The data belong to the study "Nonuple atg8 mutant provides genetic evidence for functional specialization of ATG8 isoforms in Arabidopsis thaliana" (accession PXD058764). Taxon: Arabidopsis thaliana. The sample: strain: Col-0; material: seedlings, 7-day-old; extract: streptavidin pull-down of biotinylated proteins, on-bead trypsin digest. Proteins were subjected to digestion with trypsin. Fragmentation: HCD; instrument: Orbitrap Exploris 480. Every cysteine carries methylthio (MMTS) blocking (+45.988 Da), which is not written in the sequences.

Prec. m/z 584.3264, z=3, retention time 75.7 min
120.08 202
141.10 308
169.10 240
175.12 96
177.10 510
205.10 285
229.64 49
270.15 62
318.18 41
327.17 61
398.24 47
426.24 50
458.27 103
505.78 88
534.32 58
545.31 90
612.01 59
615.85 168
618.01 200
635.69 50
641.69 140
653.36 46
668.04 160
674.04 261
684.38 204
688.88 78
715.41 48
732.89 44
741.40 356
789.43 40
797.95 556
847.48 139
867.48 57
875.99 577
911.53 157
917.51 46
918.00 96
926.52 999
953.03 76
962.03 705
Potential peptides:
1. GVLNHYRPVAVSPSVR	0.99
Modified residues: none
Monoisotopic mass: 1749.9638 Da
Error: -3.7 ppm
Explained intensity: 36%
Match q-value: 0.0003
Annotation:
120.08 202 unassigned
141.10 308 unassigned
169.10 240 unassigned
175.12 96 y1
177.10 510 unassigned
205.10 285 unassigned
229.64 49 y4++
270.15 62 unassigned
318.18 41 unassigned
327.17 61 unassigned
398.24 47 unassigned
426.24 50 unassigned
458.27 103 y4
505.78 88 unassigned
534.32 58 y10++
545.31 90 y5
612.01 59 unassigned
615.85 168 y11++
618.01 200 unassigned
635.69 50 unassigned
641.69 140 unassigned
653.36 46 unassigned
668.04 160 unassigned
674.04 261 unassigned
684.38 204 y12++
688.88 78 unassigned
715.41 48 y7
732.89 44 y13-NH3++
741.40 356 y13++
789.43 40 y14-NH3++
797.95 556 y14++
847.48 139 y15++
867.48 57 unassigned
875.99 577 precursor++
911.53 157 y9
917.51 46 unassigned
918.00 96 unassigned
926.52 999 unassigned
953.03 76 unassigned
962.03 705 unassigned